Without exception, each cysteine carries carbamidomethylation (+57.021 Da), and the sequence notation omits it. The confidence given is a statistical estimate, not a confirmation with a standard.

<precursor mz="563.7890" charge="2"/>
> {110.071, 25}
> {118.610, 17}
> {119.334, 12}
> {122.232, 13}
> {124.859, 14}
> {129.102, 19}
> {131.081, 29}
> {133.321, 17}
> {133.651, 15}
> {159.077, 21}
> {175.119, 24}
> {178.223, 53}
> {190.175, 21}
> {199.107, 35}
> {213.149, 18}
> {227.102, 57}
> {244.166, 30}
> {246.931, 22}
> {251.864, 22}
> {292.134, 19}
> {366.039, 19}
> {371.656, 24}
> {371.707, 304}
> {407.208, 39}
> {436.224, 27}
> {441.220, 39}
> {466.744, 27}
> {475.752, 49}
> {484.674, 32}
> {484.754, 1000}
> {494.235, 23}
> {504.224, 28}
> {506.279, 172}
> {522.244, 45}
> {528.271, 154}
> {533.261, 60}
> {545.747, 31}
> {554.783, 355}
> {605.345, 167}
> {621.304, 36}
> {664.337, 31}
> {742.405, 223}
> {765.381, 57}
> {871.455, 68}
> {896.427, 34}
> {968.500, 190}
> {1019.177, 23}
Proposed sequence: ASPEHVVMTR
Assignment confidence: almost certain
Alternative assignments: none found
Modifications: none
Calculated monoisotopic mass: 1125.5601 Da
Intensity explained: 80%
Bonds covered: 8 of 9
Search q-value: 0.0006
Protein: Inter-alpha-trypsin inhibitor heavy chain H4 (ITIH4, Q3T052)
Location: 782-791
Precursor neutral mass: 1125.563 Da
Peptide ends: one end was not made by the enzyme
Annotated peaks: 484.754 = y8++, 554.783 = p-H2O++, 371.707 = y6++, 742.405 = y6, 968.500 = y8, 506.279 = y4, 605.345 = y5, 528.271 = y9++, 871.455 = y7, 227.102 = int(PE), 475.752 = y8-H2O++, 407.208 = y3, 621.304 = b6, 199.107 = int(PE-CO), 131.081 = a2, 504.224 = b5-H2O, 436.224 = y7++, 110.071 = imm H, 175.119 = y1, 159.077 = b2

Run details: This sample is of Mus musculus origin. Experimental condition: strain: MIN6; material: small extracellular vesicles from beta cells. The proteins were cleaved with trypsin. Instrument used: Orbitrap Fusion Lumos. Fragmentation used: HCD.